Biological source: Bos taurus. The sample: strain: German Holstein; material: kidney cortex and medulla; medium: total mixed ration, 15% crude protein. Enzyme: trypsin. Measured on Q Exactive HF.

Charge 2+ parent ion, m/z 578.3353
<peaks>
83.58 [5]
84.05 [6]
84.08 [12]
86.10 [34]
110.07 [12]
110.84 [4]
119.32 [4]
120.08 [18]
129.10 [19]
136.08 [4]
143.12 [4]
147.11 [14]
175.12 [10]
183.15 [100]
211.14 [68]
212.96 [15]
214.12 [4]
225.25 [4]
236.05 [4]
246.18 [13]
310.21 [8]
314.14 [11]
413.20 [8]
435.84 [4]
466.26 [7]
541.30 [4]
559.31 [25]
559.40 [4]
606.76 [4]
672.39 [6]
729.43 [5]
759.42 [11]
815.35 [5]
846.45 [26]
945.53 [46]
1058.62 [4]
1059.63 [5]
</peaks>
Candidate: PIVSSLPTDVK
Match probability: 0.99
Mods: none | Chemical formula: C52H90N12O17 | Calculated monoisotopic mass: 1154.6547 Da | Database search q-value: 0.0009 | From protein: Glutathione-dependent dehydroascorbate reductase (LOC785216, E1BJ08) | Location: 313-323 | Species: Bos taurus | Peptide ends: one end was not made by the enzyme
Peak labels:
147.11  y1
246.18  y2
559.31  y5
672.39  y6
759.42  y7
846.45  y8
945.53  y9
211.14  b2
310.21  b3
129.10  y1-H2O
541.30  y5-H2O
183.15  a2
314.14  int PTD
413.20  int PTDV
84.08  immonium K-NH3
86.10  immonium L/I